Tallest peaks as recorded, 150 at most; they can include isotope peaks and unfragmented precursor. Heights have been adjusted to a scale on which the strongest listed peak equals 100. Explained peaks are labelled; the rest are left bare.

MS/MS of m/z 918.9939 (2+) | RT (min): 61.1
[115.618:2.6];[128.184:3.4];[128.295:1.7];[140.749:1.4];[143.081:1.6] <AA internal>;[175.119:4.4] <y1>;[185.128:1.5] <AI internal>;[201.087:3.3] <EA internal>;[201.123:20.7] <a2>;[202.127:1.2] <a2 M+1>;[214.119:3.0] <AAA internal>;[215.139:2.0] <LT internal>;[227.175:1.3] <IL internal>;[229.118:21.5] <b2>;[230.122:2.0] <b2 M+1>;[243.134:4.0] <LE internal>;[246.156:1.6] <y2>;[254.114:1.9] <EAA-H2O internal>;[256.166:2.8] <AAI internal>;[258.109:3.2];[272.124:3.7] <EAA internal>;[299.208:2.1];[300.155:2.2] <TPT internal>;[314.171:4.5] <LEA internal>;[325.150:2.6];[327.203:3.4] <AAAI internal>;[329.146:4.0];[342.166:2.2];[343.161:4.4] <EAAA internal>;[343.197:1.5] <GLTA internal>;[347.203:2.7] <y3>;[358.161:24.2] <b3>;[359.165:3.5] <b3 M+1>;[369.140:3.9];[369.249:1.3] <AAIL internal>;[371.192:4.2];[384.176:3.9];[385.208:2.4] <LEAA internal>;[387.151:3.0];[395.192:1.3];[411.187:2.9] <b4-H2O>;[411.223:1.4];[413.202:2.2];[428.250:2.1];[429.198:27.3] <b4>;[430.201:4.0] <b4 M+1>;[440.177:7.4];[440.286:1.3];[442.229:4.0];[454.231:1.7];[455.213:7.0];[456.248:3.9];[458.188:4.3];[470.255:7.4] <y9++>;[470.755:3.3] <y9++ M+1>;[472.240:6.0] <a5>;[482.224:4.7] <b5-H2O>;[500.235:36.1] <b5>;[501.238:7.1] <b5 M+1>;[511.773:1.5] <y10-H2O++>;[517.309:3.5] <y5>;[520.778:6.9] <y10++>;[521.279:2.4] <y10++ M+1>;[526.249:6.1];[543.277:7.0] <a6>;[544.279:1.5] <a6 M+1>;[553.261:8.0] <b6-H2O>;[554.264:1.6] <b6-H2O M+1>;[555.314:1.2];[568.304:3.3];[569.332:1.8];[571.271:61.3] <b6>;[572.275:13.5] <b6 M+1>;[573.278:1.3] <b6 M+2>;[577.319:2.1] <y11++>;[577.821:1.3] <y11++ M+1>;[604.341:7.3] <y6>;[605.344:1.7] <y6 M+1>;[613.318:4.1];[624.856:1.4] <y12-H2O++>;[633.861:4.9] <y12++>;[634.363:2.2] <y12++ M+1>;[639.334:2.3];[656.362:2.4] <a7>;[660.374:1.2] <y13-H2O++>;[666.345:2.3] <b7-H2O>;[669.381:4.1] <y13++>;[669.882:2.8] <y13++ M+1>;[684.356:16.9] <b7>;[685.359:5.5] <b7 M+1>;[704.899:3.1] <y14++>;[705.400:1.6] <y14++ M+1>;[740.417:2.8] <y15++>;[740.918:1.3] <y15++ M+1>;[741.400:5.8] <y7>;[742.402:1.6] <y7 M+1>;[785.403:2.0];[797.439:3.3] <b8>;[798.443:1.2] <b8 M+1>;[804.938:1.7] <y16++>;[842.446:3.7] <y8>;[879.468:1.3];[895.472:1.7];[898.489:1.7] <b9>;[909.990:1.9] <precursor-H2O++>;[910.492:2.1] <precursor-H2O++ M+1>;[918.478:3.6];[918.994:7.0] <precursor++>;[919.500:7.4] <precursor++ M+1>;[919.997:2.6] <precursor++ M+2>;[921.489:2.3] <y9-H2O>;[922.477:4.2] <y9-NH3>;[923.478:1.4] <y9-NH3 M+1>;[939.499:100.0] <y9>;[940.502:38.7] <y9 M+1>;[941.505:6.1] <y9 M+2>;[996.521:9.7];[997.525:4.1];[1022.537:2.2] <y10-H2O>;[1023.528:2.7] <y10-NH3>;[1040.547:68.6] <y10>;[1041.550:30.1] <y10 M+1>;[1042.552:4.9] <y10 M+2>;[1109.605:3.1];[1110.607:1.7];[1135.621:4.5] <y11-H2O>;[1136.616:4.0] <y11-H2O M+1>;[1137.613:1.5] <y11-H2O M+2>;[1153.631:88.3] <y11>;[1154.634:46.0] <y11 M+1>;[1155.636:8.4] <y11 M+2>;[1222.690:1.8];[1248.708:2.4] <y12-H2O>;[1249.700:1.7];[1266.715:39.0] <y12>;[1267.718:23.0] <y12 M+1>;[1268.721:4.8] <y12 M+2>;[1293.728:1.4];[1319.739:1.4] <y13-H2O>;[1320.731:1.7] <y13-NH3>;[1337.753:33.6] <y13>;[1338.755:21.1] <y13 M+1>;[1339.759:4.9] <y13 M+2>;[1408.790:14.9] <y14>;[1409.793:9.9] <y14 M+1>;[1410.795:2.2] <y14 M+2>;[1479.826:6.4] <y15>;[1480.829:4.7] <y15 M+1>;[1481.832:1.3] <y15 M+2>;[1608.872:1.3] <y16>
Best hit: DLEAAAILTPTHSGLTAR - 0.99
Chemical formula: C79H133N23O27
Intensity explained: 89%
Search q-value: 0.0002
Measured neutral mass: 1835.973 Da

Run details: Digest: trypsin. The instrument in this experiment was Orbitrap Exploris 480; ions were fragmented by HCD.